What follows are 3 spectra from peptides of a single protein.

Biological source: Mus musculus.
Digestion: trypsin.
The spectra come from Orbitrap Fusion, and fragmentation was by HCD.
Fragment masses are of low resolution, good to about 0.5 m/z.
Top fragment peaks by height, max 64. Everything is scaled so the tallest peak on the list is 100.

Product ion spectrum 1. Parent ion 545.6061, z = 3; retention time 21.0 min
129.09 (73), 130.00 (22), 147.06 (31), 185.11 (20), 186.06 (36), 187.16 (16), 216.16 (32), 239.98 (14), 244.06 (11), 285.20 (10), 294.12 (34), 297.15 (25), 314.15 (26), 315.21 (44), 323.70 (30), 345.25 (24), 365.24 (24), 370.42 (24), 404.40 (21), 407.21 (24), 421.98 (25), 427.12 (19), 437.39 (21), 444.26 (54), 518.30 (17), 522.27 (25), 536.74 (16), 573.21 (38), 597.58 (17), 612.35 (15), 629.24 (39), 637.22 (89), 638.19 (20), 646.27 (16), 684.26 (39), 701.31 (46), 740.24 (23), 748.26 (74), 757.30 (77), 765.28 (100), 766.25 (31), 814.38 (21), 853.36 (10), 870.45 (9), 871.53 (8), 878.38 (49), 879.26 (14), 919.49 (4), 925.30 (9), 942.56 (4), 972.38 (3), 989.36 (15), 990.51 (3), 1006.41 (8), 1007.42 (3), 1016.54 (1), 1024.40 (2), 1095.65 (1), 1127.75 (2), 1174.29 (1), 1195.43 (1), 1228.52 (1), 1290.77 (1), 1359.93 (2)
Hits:
1. SKEVGQQLQDDLM(+15.99)K [0.99]
Peak annotations: y1 147.06, y2 294.12, y3 407.21, y4 522.27, y5 637.22, y6 765.28, y7 878.38, y8 1006.41, y11++ 646.27, b2 216.16, b3 345.25, b4 444.26, b6 629.24, b6++ 315.21, b7 757.30, b8 870.45, b11 1228.52, y1-H2O 129.09, y6-NH3 748.26, b6-NH3 612.35, b7-H2O++ 370.42, b8-NH3 853.36, y5 isotope 638.19, y6 isotope 766.25, y7 isotope 879.26, y8 isotope 1007.42

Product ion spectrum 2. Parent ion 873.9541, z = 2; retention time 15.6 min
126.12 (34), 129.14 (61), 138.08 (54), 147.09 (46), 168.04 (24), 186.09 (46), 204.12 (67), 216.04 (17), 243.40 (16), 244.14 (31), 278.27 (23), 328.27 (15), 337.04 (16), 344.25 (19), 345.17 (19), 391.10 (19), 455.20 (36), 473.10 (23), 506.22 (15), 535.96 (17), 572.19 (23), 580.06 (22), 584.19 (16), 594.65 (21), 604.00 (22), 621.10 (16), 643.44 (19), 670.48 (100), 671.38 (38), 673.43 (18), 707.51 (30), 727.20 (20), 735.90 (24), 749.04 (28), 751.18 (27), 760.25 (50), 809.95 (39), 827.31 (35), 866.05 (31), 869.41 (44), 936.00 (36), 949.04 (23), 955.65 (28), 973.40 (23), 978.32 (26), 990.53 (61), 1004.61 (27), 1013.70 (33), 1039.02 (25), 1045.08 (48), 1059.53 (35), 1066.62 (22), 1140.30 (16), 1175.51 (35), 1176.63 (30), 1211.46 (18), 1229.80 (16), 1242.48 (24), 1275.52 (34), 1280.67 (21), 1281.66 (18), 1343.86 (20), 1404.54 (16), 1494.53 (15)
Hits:
1. KSKEVGQQLQDDLMK [0.99]
Peak annotations: y1 147.09, y2 278.27, y3 391.10, y4 506.22, y5 621.10, y8 990.53, y10 1175.51, y14++ 809.95, b2 216.04, b3 344.25, b4 473.10, b5 572.19, y1-H2O 129.14, y8-NH3 973.40, b4-H2O 455.20, y10 isotope 1176.63

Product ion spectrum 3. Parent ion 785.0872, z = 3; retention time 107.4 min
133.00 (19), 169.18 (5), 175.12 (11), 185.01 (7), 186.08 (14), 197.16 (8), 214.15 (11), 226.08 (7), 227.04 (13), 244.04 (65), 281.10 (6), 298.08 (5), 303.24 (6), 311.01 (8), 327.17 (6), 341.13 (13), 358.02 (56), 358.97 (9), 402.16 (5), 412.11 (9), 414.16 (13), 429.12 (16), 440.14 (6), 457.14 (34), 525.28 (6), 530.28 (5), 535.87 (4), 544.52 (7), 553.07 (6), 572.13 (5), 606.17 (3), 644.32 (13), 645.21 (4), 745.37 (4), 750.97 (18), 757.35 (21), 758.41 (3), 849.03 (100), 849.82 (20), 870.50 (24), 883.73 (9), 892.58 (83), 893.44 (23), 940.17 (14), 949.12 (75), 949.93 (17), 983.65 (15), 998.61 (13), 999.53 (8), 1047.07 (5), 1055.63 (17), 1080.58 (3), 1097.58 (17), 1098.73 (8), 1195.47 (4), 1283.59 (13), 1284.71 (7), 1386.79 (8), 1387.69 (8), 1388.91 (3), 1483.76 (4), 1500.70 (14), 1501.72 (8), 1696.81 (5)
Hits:
1. DQNVLSPVNCWNLLLNQVKR [0.99]
Peak annotations: y1 175.12, y2 303.24, y3 402.16, y4 530.28, y5 644.32, y6 757.35, y7 870.50, y8 983.65, y9 1097.58, y10 1283.59, y11 1386.79, y12 1500.70, y12++ 750.97, y14 1696.81, y14++ 849.03, y15++ 892.58, y16++ 949.12, y17++ 998.61, y18++ 1055.63, b2 244.04, b3 358.02, b4 457.14, b10++ 535.87, y9-NH3 1080.58, y16-H2O++ 940.17, b2-H2O 226.08, b2-NH3 227.04, b3-NH3 341.13, b4-NH3 440.14, a4 429.12, b3 isotope 358.97, y5 isotope 645.21, y6 isotope 758.41, y9 isotope 1098.73, y10 isotope 1284.71, y11 isotope 1387.69, y12 isotope 1501.72

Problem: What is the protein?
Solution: SLIT-ROBO Rho GTPase-activating protein 2 (Srgap2, Q91Z67).

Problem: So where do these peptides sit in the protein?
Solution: DQNVLSPVNCWNLLLNQVKR (89-108), KSKEVGQQLQDDLMK (141-155), SKEVGQQLQDDLMK (142-155).

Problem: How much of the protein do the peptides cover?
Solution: That is 35 of 1071 residues, so 3%.